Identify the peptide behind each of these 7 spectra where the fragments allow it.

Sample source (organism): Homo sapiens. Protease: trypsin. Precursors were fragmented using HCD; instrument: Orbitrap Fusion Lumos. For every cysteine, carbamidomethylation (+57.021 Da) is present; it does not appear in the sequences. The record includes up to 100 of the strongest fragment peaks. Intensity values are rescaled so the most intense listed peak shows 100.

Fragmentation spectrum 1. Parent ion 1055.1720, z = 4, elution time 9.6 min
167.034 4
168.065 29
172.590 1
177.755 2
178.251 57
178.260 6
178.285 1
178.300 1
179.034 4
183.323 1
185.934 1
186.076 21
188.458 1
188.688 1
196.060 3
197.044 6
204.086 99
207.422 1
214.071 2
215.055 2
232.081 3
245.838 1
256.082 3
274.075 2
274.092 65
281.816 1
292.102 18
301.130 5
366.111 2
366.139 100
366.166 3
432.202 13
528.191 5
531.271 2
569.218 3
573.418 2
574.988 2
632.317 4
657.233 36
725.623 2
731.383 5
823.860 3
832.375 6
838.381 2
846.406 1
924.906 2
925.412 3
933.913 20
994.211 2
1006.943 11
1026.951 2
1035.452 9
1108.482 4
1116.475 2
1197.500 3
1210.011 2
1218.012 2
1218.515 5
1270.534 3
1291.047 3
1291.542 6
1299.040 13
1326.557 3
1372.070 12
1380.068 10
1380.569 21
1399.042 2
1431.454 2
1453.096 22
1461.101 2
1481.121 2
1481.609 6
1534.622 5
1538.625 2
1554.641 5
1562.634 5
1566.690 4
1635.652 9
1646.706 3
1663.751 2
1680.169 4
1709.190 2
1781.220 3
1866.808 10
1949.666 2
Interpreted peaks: 432.202 = y3+ +PCR, 531.271 = y4+ +V, 632.317 = y5+ +T, 731.383 = y6+ +V, 846.406 = y7+ +D, 301.130 = b2+ +HY, 168.065 = ox HexNAc-2H2O, 186.076 = ox HexNAc-H2O, 204.086 = ox HexNAc, 274.092 = ox NeuAc-H2O, 292.102 = ox NeuAc, 366.139 = ox HexHexNAc, 528.191 = ox Hex2HexNAc, 657.233 = ox HexHexNAcNeuAc, 832.375 = Y0++, 933.913 = Y1++, 1006.943 = Y1+Fuc++, 1035.452 = Y2++, 1108.482 = Y2+Fuc++, 1197.500 = Y4++, 1663.751 = Y0+, 1866.808 = Y1+
What it could be:
1) HYTN[+2553.9097]SSQDVTVPCR [fairly confident, 90%]
Calculated monoisotopic mass: 4216.6517 Da | Bond coverage: 6 of 13 | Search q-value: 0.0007 | Neutral mass: 4216.659 Da | Order not fixed by the main ion series: H1-Y2, T3-Q7, P12-R14

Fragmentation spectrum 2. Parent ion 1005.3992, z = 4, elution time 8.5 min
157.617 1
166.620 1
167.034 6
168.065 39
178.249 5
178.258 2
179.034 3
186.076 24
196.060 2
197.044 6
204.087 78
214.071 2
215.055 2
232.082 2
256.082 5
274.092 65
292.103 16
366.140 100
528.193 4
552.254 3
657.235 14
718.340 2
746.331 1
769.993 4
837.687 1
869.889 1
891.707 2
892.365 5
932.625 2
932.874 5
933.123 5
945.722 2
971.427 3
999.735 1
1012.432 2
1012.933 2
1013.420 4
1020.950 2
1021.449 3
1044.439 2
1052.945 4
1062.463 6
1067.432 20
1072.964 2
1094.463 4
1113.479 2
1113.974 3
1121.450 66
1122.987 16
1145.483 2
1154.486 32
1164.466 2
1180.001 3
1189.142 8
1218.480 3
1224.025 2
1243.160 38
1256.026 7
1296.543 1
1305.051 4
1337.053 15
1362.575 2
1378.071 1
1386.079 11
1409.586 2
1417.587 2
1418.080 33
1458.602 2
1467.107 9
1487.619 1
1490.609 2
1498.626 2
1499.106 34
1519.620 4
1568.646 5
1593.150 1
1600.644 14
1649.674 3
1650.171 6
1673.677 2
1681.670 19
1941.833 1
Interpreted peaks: nothing assigned
What it could be: unassigned
Neutral mass: 4017.568 Da

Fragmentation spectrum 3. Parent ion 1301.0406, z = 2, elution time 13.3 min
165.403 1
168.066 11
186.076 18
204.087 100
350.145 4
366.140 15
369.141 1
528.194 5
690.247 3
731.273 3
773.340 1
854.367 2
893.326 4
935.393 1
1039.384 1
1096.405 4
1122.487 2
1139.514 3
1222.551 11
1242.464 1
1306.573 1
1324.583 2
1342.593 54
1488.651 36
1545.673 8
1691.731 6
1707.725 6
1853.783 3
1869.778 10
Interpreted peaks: nothing assigned
What it could be: not identified
Neutral mass: 2600.067 Da

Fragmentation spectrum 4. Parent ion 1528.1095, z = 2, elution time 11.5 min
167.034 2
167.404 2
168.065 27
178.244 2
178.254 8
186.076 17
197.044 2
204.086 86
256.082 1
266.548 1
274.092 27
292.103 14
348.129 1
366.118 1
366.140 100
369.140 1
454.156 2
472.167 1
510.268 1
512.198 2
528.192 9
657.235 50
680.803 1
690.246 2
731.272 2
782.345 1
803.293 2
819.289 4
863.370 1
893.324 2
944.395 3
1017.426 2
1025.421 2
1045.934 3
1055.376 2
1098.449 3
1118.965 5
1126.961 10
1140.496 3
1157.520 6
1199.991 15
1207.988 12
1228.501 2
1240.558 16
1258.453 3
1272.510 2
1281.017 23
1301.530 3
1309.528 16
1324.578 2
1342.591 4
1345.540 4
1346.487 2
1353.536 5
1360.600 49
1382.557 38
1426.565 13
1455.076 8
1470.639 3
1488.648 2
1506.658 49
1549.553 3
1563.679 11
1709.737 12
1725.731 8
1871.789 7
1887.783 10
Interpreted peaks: nothing assigned
What it could be: no reliable match
Neutral mass: 3054.204 Da

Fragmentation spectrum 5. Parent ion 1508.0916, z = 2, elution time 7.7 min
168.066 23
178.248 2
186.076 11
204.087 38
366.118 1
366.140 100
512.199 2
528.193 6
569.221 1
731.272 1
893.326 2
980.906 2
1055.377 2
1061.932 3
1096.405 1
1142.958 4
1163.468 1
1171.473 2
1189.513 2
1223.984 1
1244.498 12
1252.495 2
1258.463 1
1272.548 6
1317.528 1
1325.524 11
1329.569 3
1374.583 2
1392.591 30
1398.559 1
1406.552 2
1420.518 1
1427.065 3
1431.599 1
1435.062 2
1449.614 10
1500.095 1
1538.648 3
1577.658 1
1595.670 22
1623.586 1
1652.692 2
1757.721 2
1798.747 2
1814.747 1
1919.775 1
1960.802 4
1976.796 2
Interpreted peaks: nothing assigned
What it could be: no peptide assigned
Neutral mass: 3014.169 Da

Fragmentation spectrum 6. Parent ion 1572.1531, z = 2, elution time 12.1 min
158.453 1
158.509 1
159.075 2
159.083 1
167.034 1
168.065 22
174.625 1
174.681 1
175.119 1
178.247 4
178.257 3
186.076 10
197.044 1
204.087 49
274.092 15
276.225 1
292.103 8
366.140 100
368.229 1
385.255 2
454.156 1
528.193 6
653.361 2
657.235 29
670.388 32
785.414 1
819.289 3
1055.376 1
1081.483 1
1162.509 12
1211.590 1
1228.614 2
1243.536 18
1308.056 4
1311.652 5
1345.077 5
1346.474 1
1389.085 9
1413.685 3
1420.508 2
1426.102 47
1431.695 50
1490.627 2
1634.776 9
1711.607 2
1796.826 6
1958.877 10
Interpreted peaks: 175.119 = y1+ +R, 385.255 = y3+ +PL, 670.388 = y6+ +PTS, 785.414 = y7+ +D, 368.229 = y3-NH3+, 653.361 = y6-NH3+, 168.065 = ox HexNAc-2H2O, 186.076 = ox HexNAc-H2O, 204.087 = ox HexNAc, 274.092 = ox NeuAc-H2O, 292.103 = ox NeuAc, 366.140 = ox HexHexNAc, 528.193 = ox Hex2HexNAc, 657.235 = ox HexHexNAcNeuAc, 1228.614 = Y0+, 1431.695 = Y1+, 1634.776 = Y2+, 1796.826 = Y3+, 1958.877 = Y4+
What it could be:
1) EN[+1913.6770]ISDPTSPLR isolated at M+1 [fairly confident, 90%]
Calculated monoisotopic mass: 3141.2866 Da | Bond coverage: 4 of 10 | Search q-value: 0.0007 | Neutral mass: 3142.292 Da (M+1 peak) | Order not fixed by the main ion series: E1-S4, P6-S8, P9-L10

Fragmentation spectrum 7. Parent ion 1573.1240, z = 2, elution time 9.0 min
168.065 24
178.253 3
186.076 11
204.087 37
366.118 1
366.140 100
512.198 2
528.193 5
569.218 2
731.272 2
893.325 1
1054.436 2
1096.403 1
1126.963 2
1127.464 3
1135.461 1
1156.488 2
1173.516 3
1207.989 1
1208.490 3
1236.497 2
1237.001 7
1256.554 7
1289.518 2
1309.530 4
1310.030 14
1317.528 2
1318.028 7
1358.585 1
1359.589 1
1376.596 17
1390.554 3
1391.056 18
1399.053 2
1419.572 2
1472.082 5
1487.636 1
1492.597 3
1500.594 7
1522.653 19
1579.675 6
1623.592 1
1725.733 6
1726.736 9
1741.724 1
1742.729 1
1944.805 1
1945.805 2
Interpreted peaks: nothing assigned
What it could be: unidentified
Neutral mass: 3144.233 Da